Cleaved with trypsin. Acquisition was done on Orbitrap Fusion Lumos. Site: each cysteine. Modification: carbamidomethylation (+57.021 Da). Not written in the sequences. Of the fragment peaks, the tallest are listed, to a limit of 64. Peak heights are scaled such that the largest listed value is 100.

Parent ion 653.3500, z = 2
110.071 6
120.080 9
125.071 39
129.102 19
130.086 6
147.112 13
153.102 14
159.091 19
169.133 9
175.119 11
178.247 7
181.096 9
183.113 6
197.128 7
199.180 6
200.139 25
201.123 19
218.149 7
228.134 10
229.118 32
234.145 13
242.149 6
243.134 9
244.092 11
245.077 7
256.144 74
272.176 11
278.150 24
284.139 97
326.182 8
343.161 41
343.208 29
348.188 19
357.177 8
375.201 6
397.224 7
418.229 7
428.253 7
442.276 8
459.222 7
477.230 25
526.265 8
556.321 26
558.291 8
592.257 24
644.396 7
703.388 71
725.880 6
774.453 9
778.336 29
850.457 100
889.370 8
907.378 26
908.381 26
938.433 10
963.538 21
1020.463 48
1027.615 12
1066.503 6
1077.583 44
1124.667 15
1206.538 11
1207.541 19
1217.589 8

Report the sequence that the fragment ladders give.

Converting the precursor at m/z 653.3500 (2+) to neutral mass gives 1304.685 Da.

y ions read from the C-terminal end; the starting point is water plus a proton (19.018):
y1 175.119: +156.101 = R
y3 343.208: +168.089 = a gap (could be A + P, in either order)
y4 442.276: +99.068 = V
y5 556.321: +114.045 = N
y6 703.388: +147.067 = F
y7 850.457: +147.069 = F
y8 963.538: +113.081 = L/I
y9 1077.583: +114.045 = N
Mass difference, last y ion to MH+: 228.11 = a gap (could be D + L/I, or E + V, or M + P, in either order)

b series from the N-terminal end, starting value H+ (1.007):
b2 229.118: +228.111 = a gap (could be D + L/I, or E + V, or M + P, in either order)
b3 343.161: +114.043 = N

Together the steps give (228.111 Da)NLFFNV(168.089 Da)R, with each open stretch written as its mass. Leu and Ile weigh the same, so both are written L.

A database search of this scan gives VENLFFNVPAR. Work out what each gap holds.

228.111: VE, 228.111 by calculation
168.089: PA, 168.090 by calculation
Its calculated mass is 1304.688 Da, and the precursor gives 1304.685.

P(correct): 99%
Assigned peaks:
120.080,Imm-F
175.119,y1+
201.123,a2+
229.118,b2+
326.182,y3-NH3+
343.161,b3+
343.208,y3+
357.177,int ENL
375.201,int NLF
442.276,y4+
556.321,y5+
703.388,y6+
850.457,y7+
963.538,y8+
1077.583,y9+